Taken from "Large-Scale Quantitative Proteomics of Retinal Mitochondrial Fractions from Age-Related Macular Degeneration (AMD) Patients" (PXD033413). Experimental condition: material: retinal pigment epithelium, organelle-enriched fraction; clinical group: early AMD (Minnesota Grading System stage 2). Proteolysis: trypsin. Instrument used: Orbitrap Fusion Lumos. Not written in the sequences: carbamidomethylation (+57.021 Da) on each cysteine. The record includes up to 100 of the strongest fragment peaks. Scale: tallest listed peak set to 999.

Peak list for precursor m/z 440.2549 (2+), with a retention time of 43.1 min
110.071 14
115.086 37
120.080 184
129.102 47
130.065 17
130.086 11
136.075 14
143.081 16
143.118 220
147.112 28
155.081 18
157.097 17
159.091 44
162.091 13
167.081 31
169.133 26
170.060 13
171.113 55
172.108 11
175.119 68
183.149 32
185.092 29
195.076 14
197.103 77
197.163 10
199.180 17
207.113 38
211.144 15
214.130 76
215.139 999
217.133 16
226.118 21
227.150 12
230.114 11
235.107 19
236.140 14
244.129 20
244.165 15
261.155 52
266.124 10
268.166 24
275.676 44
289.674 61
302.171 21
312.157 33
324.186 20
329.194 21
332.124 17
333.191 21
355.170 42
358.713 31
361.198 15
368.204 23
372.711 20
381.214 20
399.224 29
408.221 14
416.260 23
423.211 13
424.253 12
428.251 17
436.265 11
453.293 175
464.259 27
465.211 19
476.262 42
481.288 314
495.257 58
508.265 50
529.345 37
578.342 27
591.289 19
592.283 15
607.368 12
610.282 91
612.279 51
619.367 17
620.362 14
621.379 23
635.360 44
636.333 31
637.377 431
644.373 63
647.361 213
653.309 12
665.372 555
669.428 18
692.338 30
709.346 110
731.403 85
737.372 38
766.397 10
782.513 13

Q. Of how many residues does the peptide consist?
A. The peptide has 9 residues.

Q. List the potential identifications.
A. GRPGLPSPV - 98%

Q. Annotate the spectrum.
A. int GL-CO (143.118), int PG (155.081), int PS-CO (157.097), int PS-H2O (167.081), int GL (171.113), int LP-CO (183.149), int PS (185.092), b2-NH3+ (197.103), int LP (211.144), b2+ (214.130), y2+ (215.139), int PGL (268.166), b6++ (289.674), y3+ (302.171), b7-H2O++ (324.186), b7++ (333.191), b4+ (368.204), b8-H2O++ (372.711), y4-H2O+ (381.214), y4+ (399.224), a5+ (453.293), b5-NH3+ (464.259), b5+ (481.288), b6+ (578.342), a7+ (637.377), b7-H2O+ (647.361), b7+ (665.372)

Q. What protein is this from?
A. Receptor for retinol uptake STRA6 (STRA6, Q9BX79), residues 83 to 91.

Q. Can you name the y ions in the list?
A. y2, y3 and y4.